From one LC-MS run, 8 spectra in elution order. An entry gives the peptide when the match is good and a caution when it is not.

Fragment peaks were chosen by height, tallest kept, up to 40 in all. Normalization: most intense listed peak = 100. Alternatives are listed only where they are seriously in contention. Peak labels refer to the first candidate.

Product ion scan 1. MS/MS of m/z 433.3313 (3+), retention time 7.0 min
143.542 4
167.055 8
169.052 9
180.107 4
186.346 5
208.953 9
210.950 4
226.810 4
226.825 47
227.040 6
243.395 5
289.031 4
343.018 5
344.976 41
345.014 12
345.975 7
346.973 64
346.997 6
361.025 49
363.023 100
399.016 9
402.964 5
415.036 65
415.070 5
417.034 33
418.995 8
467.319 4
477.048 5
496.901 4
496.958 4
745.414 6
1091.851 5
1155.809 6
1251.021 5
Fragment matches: none made
Sequence: no peptide assigned

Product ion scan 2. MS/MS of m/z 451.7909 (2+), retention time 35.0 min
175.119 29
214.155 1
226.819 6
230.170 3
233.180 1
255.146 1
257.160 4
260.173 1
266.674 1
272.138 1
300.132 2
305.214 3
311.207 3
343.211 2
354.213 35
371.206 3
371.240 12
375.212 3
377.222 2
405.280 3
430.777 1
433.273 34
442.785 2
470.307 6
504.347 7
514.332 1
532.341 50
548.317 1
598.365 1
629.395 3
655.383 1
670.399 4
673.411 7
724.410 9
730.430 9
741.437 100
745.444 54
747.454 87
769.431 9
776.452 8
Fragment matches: none made
Sequence: no confident match

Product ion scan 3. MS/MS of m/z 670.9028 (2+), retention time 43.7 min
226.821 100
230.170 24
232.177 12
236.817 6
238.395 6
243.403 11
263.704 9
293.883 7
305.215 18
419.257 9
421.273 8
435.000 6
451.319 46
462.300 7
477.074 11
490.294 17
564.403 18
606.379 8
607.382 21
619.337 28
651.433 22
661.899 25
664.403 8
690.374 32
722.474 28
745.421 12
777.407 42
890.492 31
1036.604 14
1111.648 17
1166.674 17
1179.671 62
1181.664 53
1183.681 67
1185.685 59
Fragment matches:
- y1, 451.319
- y2, 564.403
- y3, 651.433
- y4, 722.474
- b2, 419.257
- b3, 490.294
- b4, 619.337
- b5, 690.374
- b6, 777.407
- b7, 890.492
- a3, 462.300
- p-H2O^2, 661.899
- cleaved tag, 305.215
Sequence: (+304.21)-GGAEASIK(+304.21)
Assignment confidence: high, 90%

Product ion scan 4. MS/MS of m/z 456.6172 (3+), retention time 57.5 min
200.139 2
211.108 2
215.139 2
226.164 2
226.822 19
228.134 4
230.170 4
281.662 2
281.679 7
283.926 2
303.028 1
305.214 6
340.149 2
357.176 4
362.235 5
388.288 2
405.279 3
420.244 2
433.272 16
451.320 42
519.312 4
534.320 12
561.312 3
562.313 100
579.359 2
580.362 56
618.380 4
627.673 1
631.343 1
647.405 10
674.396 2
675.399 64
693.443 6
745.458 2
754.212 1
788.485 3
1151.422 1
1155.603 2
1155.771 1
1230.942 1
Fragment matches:
- y1, 451.320
- y1^2, 226.164
- y2, 580.362
- y3, 693.443
- b1, 362.235
- b2, 433.272
- b3, 562.313
- b4, 675.399
- b5, 788.485
- y2-H2O^2, 281.679
- a2, 405.279
- a3, 534.320
- a4, 647.405
- cleaved tag, 305.214
Sequence: (+304.21)-GAELIEK(+304.21)
Assignment confidence: high, 90%

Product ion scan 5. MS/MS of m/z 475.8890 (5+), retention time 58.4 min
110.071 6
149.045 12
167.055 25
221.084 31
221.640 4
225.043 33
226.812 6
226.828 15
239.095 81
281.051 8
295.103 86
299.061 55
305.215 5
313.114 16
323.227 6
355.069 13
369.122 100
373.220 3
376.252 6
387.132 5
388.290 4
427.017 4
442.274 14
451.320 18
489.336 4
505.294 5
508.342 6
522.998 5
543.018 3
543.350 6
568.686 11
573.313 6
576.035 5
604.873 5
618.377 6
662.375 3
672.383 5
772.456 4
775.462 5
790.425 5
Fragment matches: none made
Sequence: no peptide assigned

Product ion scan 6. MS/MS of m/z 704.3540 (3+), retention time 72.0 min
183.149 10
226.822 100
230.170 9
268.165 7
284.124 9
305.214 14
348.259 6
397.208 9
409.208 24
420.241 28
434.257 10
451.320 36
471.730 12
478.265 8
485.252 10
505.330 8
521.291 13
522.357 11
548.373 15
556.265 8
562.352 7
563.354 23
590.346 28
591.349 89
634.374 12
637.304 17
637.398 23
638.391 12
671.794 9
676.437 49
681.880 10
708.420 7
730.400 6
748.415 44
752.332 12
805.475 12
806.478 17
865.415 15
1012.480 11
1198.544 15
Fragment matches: none made
Sequence: none found

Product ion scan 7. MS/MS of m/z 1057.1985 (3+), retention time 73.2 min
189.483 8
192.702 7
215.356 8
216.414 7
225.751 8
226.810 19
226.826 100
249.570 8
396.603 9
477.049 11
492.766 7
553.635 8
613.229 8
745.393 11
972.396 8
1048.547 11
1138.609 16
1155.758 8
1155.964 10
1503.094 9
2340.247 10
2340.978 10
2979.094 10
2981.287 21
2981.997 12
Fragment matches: none made
Sequence: not identified

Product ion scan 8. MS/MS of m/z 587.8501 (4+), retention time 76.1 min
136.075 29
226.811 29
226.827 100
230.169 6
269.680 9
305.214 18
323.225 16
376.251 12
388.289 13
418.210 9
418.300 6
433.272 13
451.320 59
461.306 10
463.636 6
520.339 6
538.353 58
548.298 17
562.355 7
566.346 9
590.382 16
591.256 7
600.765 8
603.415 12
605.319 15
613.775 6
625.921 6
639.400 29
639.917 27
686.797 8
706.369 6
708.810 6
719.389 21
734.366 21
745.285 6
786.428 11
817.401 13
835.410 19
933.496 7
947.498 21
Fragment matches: none made
Sequence: unassigned

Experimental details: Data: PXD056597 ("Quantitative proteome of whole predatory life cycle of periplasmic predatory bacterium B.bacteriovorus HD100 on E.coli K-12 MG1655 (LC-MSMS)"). Species of origin: Bdellovibrio bacteriovorus HD100. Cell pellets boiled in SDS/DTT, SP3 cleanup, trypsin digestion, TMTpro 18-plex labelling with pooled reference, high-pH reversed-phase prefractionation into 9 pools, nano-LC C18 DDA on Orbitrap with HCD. Experimental condition: strain: HD100 and K-12 MG1655; material: cell pellet; genotype: wild type; medium: Ca/HEPES buffer. Digestion: trypsin. Which instrument? Orbitrap Fusion Lumos.